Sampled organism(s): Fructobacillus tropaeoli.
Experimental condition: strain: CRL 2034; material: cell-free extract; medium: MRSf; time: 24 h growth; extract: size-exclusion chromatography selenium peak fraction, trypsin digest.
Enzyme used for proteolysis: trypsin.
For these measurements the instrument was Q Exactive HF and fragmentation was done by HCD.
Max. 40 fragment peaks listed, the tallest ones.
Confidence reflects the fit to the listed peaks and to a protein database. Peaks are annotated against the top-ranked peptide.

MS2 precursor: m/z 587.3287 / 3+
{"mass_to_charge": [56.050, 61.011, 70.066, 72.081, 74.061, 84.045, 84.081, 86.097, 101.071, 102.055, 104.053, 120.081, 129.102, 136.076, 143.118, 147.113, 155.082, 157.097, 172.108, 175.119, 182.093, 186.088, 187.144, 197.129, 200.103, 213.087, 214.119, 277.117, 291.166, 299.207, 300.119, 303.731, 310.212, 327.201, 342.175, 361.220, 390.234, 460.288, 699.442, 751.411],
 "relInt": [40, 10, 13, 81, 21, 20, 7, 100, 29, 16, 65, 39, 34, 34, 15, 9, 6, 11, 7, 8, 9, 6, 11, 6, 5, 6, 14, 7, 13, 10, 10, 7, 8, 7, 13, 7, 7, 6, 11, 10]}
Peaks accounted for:
  86.097 imm L/I
  72.081 imm V
  129.102 a2
  136.076 imm Y
  101.071 imm Q
  84.045 imm Q-NH3
  214.119 b3
  157.097 b2
  299.207 a4
  751.411 y7
  175.119 y1
  172.108 y3-H2O++
  327.201 b4
  361.220 y3
  460.288 y4
Proposed sequence: GVGIIDVQQVYGAVSVR (prob. 90%)
Modifications: none; Elemental formula: C78H130N22O24; Calculated monoisotopic mass: 1758.9628 Da; Mass error: +0.8 ppm; Share of listed intensity explained: 51%; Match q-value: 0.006; Protein match: HPr kinase/phosphorylase (hprK, A0A3F3H8E9); Precursor neutral mass: 1758.964 Da; Stretches of unproven order: G1-V2, I5-V10, Y11-A13, S15-V16